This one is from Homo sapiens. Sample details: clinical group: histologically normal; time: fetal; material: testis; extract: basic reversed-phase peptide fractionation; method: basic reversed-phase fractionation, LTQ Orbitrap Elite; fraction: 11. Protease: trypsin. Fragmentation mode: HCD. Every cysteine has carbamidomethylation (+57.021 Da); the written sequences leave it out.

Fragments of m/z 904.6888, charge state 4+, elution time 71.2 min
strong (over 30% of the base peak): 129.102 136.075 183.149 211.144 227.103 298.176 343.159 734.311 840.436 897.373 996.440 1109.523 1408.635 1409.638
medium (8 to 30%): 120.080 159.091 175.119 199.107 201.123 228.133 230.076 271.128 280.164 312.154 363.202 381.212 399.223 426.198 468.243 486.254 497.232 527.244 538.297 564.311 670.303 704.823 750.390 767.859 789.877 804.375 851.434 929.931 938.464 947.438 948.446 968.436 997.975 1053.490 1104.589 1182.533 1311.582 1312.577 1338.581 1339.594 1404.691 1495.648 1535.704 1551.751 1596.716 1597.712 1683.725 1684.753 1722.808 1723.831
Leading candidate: EGREFDYVINDLTAVPISTSPEEDSTWEFLR
Confidence in the match: 99%
Modifications: none; Chemical formula: C161H239N39O56; Calculated monoisotopic mass: 3614.7053 Da; Matched intensity: 72%; From protein: Spermine synthase (SMS, P52788); Organism: Homo sapiens; Measured neutral mass: 3614.726 Da
What each peak is: {"1409.638": "y11 isotope", "996.440": "b8", "1408.635": "y11", "897.373": "b7", "183.149": "int. PI-CO", "1109.523": "b9", "211.144": "int. PI", "298.176": "int. PIS", "136.075": "Imm-Y", "227.103": "int. PE", "734.311": "b6", "343.159": "int. IND", "1339.594": "b24(2+)", "704.823": "y11(2+)", "175.119": "y1", "1053.490": "y8", "230.076": "int. ND", "750.390": "y5", "1338.581": "b11", "1182.533": "y9", "120.080": "Imm-F", "564.311": "y4", "527.244": "y8(2+)", "1683.725": "y14", "938.464": "y7", "767.859": "b13-H2O(2+)", "1312.577": "y10 isotope", "228.133": "int. IN", "851.434": "y6", "1311.582": "y10", "1722.808": "b15", "1597.712": "y13 isotope", "947.438": "y16(2+)", "199.107": "int. PE-CO", "968.436": "a8", "159.091": "Imm-W", "1495.648": "y12", "280.164": "int. PIS-H2O", "201.123": "int. IS", "399.223": "int. PIST", "1535.704": "b13-NH3", "486.254": "int. PISTS", "1596.716": "y13"}